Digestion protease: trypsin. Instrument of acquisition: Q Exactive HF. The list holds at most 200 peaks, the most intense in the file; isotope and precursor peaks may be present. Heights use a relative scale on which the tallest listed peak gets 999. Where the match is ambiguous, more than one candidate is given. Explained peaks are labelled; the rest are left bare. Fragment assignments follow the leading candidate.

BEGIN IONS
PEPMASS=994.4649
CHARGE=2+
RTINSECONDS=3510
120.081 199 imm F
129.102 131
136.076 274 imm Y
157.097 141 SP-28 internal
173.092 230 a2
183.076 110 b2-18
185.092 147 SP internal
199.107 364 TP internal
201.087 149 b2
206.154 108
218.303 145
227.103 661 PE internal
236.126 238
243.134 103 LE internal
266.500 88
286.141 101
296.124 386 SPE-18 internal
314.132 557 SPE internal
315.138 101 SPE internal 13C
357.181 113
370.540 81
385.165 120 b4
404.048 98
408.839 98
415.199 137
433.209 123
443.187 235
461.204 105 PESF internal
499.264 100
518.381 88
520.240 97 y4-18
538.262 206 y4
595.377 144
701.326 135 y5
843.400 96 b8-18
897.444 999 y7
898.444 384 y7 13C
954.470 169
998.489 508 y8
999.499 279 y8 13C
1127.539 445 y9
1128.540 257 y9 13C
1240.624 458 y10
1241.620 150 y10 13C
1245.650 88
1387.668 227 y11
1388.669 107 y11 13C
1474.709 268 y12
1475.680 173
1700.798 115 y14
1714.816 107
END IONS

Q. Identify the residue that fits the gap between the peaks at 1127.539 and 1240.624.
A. That is a gap of 113.085, so it matches leucine or isoleucine (L/I) (residue mass 113.084).

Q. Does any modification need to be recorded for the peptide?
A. No modification to report.

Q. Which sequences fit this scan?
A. EASPESFLETPVYRDTF (confident, 99%)

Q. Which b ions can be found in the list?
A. b2 and b4.

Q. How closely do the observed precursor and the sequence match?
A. The mass error is -2.9 ppm, as the calculated m/z is 994.4678.